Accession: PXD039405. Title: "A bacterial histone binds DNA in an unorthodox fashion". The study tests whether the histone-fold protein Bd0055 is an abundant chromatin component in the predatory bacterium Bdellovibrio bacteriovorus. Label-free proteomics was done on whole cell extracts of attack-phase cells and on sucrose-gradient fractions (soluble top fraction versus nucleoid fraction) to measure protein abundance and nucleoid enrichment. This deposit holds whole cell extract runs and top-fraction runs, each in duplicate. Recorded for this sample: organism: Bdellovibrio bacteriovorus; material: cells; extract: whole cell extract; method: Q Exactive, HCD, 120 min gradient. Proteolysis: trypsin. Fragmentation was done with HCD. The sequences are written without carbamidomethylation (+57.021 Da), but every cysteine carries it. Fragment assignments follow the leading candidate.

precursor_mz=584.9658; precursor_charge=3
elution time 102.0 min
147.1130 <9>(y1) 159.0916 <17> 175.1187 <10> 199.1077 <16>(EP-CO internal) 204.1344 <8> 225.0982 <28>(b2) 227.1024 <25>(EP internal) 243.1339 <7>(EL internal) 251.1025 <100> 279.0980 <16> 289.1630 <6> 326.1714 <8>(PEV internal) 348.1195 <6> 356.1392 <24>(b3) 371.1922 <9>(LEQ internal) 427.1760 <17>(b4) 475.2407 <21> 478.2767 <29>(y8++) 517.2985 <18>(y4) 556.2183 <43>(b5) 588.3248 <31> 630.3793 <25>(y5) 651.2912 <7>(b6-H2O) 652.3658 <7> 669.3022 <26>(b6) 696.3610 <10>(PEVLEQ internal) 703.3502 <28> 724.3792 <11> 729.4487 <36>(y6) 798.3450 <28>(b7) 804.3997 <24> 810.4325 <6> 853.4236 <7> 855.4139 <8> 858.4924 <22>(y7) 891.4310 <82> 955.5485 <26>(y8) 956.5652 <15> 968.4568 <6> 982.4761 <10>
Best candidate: SHMAELEPEVLEQIK
Conf.: 99%
Formula: C76H125N19O26S
Calculated monoisotopic mass: 1751.8764 Da
Matched intensity: 50%
Cleavages seen: 11 of 14
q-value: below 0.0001
Protein match: Translation initiation factor IF-2 (infB, Q6MMS6)
Location: 33-47
Protein's organism: Bdellovibrio bacteriovorus
Residues the ladder does not order: S1-H2, E12-I14